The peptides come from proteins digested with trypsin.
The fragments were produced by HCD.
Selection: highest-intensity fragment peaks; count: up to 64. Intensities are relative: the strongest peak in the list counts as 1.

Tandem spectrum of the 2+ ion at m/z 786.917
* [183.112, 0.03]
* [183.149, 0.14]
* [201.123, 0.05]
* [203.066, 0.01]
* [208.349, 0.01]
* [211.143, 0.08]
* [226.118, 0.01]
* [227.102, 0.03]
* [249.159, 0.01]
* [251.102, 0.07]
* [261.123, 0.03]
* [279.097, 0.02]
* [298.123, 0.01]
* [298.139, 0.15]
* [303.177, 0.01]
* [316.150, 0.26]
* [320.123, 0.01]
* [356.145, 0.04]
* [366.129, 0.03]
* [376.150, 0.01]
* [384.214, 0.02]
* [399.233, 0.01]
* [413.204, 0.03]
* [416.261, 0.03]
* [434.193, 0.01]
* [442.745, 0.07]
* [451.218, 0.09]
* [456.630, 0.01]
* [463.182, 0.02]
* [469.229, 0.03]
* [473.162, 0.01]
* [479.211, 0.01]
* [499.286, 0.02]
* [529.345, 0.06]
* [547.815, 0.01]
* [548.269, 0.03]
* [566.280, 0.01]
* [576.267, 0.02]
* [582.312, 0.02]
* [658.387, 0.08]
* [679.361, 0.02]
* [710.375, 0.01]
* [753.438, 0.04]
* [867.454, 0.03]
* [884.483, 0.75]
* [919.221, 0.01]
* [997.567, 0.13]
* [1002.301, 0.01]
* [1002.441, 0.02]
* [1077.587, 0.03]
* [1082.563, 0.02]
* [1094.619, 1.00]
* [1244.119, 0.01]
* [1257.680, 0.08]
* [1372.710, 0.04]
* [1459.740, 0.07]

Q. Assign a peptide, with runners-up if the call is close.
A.
  ISDYPLPEELLQR: 0.99

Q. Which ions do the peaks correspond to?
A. b2-H2O (183.112) | internal PL-CO (183.149) | b2 (201.123) | internal SD (203.066) | internal PL (211.143) | internal PE (227.102) | internal DY-CO (251.102) | internal YP (261.123) | internal DY (279.097) | b3-H2O (298.139) | y2 (303.177) | b3 (316.150) | internal PEE (356.145) | internal SDY (366.129) | internal DYP (376.150) | y3-NH3 (399.233) | y3 (416.261) | y7(2+) (442.745) | a4 (451.218) | internal SDYP (463.182) | internal LPEE (469.229) | b4 (479.211) | y8(2+) (499.286) | y4 (529.345) | y9(2+) (547.815) | a5 (548.269) | internal PLPEE (566.280) | b5 (576.267) | internal PEELL (582.312) | y5 (658.387) | internal PLPEEL (679.361) | internal PEELLQ (710.375) | y7-NH3 (867.454) | y7 (884.483) | y8 (997.567) | y9-NH3 (1077.587) | y9 (1094.619) | y10 (1257.680) | y11 (1372.710) | y12 (1459.740)

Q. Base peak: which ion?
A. m/z 1094.619, ion y9, the last 9 residues (PLPEELLQR), charge 1+.